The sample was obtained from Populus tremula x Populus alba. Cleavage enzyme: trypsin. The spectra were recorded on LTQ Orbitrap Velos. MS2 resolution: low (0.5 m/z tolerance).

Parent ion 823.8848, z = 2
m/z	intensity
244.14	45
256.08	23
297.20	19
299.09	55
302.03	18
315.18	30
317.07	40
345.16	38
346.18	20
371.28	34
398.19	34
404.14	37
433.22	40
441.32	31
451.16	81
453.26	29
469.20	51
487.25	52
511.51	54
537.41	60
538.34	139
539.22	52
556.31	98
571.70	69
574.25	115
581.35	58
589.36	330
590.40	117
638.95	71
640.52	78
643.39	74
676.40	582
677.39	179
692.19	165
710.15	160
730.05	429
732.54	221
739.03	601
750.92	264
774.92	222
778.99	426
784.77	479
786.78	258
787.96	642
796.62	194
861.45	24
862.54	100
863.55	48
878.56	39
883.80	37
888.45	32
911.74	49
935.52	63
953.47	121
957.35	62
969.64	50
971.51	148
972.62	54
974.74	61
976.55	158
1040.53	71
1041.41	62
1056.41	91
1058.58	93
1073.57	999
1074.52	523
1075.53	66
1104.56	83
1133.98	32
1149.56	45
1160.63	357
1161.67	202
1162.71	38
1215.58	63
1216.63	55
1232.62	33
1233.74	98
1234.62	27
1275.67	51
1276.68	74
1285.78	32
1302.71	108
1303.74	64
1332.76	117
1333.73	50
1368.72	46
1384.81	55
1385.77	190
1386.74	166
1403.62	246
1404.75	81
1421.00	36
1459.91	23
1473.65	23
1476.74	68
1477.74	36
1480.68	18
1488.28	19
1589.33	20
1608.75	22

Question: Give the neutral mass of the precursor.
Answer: 1645.755 Da, i.e. (m/z − 1.00728) × 2.

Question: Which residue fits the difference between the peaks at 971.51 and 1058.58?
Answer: That is a gap of 87.07, so it matches serine (S) (residue mass 87.03).

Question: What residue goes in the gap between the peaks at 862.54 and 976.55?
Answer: Between the peaks lies a gap of 114.01, matching asparagine (N), for which the residue mass is 114.04.

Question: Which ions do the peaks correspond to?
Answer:
1073.57: y10
739.03: y15++
676.40: y6
1074.52: y10 isotope
730.05: y15-H2O++
1160.63: y11
589.36: y5
1403.62: b15
1161.67: y11 isotope
1385.77: b15-H2O
677.39: y6 isotope
1386.74: b15-H2O isotope
976.55: y9
971.51: b11
953.47: b11-H2O
1332.76: y13
590.40: y5 isotope
574.25: b7
1302.71: b14
862.54: y8
556.31: b7-H2O
1058.58: b12
1404.75: b15 isotope
643.39: a8
1040.53: b12-H2O
1476.74: y15
1303.74: b14 isotope
537.41: y10++
972.62: b11 isotope
487.25: b6
469.20: b6-H2O
1275.67: y12
1333.73: y13 isotope
863.55: y8 isotope
244.14: y2
345.16: y3
1477.74: y15 isotope
315.18: b4
297.20: b4-H2O

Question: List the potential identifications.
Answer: {"AVGSGDSPNGESPFTPK": "99%"}